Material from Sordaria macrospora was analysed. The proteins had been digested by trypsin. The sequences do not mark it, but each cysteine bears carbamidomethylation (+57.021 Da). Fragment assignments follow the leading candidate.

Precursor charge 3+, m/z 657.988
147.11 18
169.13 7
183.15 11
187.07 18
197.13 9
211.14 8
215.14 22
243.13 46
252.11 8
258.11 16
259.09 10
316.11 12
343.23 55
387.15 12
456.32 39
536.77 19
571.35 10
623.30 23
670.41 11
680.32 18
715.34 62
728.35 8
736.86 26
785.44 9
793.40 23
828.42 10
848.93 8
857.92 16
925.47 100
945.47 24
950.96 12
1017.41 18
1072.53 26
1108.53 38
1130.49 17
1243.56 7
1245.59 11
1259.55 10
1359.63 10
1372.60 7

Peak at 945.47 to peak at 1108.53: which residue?
With a residue mass of 163.06, tyrosine (Y) matches the gap of 163.06.

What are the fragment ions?
ion	m/z
y1	147.11
y3	343.23
y4	456.32
y5	571.35
y6	670.41
y7	785.44
y8	945.47
y9	1108.53
y10	1245.59
y10^2	623.30
y11	1359.63
y11^2	680.32
y12^2	736.86
y13^2	793.40
y14^2	857.92
y16^2	950.96
b3	258.11
b4	387.15
y12-NH3^2	728.35
y14-H2O^2	848.93
int(PV-CO)	169.13
int(LP-CO)	183.15
int(GE)	187.07
int(PV)	197.13
int(LP)	211.14
int(NH)	252.11
int(EE)	259.09
int(GEE)	316.11

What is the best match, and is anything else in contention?
* AGEEILNHYCDVDLPVK	0.99
Probably co-isolated: IEFPLPNEEAR, 2+, precursor 657.84. Ions: b2 243.13, y6 715.34, y7 828.42, y8 925.47, y9 1072.53